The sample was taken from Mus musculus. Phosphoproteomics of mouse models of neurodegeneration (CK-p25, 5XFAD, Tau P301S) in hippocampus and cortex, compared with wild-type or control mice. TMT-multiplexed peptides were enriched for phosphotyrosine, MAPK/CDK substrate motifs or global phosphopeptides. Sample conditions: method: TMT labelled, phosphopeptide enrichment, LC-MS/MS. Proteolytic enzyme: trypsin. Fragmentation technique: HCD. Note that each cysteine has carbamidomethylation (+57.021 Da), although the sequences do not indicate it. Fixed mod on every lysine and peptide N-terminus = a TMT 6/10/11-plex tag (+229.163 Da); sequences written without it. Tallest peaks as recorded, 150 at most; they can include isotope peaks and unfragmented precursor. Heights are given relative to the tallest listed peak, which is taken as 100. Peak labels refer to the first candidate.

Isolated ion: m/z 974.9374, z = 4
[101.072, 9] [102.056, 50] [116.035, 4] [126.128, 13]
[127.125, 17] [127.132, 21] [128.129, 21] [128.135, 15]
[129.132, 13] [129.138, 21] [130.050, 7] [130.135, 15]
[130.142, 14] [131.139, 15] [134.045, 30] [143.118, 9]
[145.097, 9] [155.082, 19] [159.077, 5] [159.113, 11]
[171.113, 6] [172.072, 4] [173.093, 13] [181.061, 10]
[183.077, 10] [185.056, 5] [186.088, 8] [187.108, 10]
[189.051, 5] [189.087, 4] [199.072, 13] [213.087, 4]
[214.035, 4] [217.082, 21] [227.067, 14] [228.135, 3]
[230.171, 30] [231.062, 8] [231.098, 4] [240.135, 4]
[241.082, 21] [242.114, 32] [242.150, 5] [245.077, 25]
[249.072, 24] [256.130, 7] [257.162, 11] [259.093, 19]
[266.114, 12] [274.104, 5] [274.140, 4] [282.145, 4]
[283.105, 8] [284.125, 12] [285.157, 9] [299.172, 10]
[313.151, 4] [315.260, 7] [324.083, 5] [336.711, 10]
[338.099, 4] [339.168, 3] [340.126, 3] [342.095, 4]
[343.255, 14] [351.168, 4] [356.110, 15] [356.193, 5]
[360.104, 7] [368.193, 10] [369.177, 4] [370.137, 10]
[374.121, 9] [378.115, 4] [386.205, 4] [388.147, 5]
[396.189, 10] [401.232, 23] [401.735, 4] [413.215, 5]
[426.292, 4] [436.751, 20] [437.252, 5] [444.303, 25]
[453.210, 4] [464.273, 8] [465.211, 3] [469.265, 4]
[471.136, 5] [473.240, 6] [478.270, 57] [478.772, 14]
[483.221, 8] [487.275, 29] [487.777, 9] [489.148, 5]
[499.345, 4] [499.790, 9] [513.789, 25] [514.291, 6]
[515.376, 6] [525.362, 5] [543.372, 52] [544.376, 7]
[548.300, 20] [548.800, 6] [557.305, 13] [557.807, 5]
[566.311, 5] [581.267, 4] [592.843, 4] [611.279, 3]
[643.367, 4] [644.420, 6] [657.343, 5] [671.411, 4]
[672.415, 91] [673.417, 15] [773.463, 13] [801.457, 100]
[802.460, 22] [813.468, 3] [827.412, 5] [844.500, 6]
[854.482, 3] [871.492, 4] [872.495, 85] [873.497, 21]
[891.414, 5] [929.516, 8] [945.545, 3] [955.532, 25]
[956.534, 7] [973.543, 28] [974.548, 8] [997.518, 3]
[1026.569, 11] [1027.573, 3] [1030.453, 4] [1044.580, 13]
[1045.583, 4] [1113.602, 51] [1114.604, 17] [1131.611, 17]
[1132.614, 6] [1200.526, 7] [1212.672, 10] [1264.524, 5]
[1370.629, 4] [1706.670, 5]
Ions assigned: 134.05 = y1, 249.07 = y2, 378.12 = y3, 343.26 = b1, 444.30 = b2, 543.37 = b3, 672.42 = b4, 801.46 = b5, 872.50 = b6, 1044.58 = b8, 1131.61 = b9, 116.04 = y1-H2O, 231.06 = y2-H2O, 360.10 = y3-H2O, 489.15 = y4-H2O, 426.29 = b2-H2O, 525.36 = b3-H2O, 854.48 = b6-H2O, 955.53 = b7-H2O, 1026.57 = b8-H2O, 1113.60 = b9-H2O, 1212.67 = b10-H2O, 315.26 = a1, 515.38 = a3, 644.42 = a4, 773.46 = a5, 844.50 = a6, 143.12 = internal-GL-CO, 145.10 = internal-AT-CO, 155.08 = internal-AT-H2O, 159.08 = internal-AS, 159.11 = internal-SV-CO, 171.11 = internal-GL, 172.07 = internal-GGG, 173.09 = internal-AT, 186.09 = internal-QG, 187.11 = internal-SV, 217.08 = internal-DE-CO, 227.07 = internal-DE-H2O, 228.14 = internal-GGL, 231.10 = internal-EE-CO, 241.08 = internal-EE-H2O, 242.15 = internal-LQ, 245.08 = internal-DE, 259.09 = internal-EE, 285.16 = internal-GGGL, 299.17 = internal-GLQ, 356.11 = internal-DEE-H2O, 356.19 = internal-GGLQ, 374.12 = internal-DEE, 386.21 = internal-QGIS, 101.07 = Q immonium, 102.06 = E immonium, 230.17 = whole tag, 126.13 = tag reporter, 127.13 = tag reporter, 127.13 = tag reporter, 128.13 = tag reporter, 128.14 = tag reporter, 129.13 = tag reporter, 129.14 = tag reporter, 130.14 = tag reporter, 130.14 = tag reporter, 131.14 = tag reporter, 544.38 = b3 iso1, 673.42 = b4 iso1, 802.46 = b5 iso1, 873.50 = b6 iso1, 956.53 = b7-H2O iso1, 1027.57 = b8-H2O iso1, 1045.58 = b8 iso1, 1114.60 = b9-H2O iso1, 1132.61 = b9 iso1
Hits:
1. LTVEEATASVS(ph)EGGGLQGISM(ox)KDSDEEDEEDD [0.30]
2. LTVEEATASVSEGGGLQGIS(ph)M(ox)KDSDEEDEEDD [0.30]
3. LTVEEATASVSEGGGLQGISM(ox)KDS(ph)DEEDEEDD [0.30]
4. other [0.10]
Too few site-determining ions to place the modification firmly.
From protein: Calcium-dependent secretion activator 1 (Cadps, Q80TJ1)
Location: 1324-1355